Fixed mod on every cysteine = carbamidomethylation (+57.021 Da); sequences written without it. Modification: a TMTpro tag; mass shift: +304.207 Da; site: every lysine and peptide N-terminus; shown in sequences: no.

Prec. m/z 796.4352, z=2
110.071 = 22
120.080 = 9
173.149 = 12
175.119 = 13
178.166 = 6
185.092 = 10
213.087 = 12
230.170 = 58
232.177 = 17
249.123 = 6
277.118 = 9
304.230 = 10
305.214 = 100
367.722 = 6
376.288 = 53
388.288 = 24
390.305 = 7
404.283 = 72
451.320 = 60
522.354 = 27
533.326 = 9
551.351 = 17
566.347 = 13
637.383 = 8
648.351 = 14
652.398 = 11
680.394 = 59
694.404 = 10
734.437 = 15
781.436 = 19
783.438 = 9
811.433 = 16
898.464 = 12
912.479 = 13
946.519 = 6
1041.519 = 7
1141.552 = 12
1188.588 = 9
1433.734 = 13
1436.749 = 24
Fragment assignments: 120.080 immonium F, 249.123 internal-FE-CO, 277.118 internal-FE, 305.214 whole tag, 376.288 a1, 404.283 b1, 451.320 y1, 551.351 b2, 566.347 y2, 652.398 a3, 680.394 b3, 694.404 y3, 781.436 y4, 783.438 a4, 811.433 b4, 898.464 b5, 912.479 y5, 1041.519 y6, 1141.552 b7, 1188.588 y7
ID: VFEMSQDK (confidence 99%)
Molecular formula: C58[13C]14H116N12[15N]4O21S; Error: -0.9 ppm; Explained intensity: 62%; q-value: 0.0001; From protein: DNA replication licensing factor MCM6 (Mcm6, P97311); Order not shown by the fragments: none

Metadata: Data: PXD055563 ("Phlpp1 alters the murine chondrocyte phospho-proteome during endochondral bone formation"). The sample is from Mus musculus. Experimental condition: material: chondrocytes; extract: total protein (unenriched); fraction: 08. The protease here was trypsin. The spectra were recorded on Orbitrap Fusion Lumos.